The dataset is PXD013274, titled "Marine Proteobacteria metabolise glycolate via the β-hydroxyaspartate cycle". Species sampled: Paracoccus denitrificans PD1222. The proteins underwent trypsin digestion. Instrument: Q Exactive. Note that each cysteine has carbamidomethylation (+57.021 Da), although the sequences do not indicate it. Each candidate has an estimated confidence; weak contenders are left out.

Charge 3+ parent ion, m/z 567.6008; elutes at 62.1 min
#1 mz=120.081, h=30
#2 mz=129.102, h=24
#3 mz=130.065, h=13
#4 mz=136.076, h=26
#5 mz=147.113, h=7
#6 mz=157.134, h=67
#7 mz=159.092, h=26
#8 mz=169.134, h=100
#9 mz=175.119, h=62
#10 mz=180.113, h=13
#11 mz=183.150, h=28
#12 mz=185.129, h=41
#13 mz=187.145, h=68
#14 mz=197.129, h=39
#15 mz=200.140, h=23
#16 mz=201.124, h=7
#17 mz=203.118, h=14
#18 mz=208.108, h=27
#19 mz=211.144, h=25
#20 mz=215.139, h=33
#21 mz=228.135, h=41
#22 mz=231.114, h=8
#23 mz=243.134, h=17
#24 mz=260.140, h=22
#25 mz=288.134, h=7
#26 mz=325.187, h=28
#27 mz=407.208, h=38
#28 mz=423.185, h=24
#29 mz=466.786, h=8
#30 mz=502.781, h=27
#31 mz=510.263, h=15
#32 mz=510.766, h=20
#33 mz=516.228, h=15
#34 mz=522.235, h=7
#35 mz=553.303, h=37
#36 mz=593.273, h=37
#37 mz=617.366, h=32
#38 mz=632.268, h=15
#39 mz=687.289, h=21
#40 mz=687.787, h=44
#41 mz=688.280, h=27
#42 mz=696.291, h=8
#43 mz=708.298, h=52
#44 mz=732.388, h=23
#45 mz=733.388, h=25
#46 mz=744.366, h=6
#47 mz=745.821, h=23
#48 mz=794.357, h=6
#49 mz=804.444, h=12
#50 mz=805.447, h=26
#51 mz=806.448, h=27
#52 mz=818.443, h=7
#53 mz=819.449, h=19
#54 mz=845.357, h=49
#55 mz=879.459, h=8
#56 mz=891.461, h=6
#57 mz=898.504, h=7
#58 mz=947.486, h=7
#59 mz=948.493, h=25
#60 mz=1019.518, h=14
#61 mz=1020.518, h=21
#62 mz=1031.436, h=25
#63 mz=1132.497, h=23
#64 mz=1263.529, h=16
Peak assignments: {"imm(W)": 159.092, "y1+": 175.119, "a2+": 183.150, "b2+": 211.144, "y5-H2O++": 288.134, "int. PVQ": 325.187, "y3+": 407.208, "y7++": 423.185, "y8++": 516.228, "y4+": 522.235, "y5+": 593.273, "y10++": 632.268, "y11-H2O++": 687.289, "y11-NH3++": 687.787, "y11++": 696.291, "y6+": 708.298, "y12++": 745.821, "y13++": 794.357, "y7+": 845.357, "y8+": 1031.436, "y9+": 1132.497, "y10+": 1263.529}
Candidates:
#1 LPVQMTWHDADMTR (prob. 99%)
Modified residues: none
Theoretical neutral mass: 1699.7810 Da
Error: -0.3 ppm
Explained intensity: 36%
Backbone bonds with an ion: 12 of 13
From protein: Glycosyl transferase, family 2 (Pden_0316, A1AYT6)
Location: 191-204
Precursor neutral mass: 1699.781 Da
Order taken from the database: M12-T13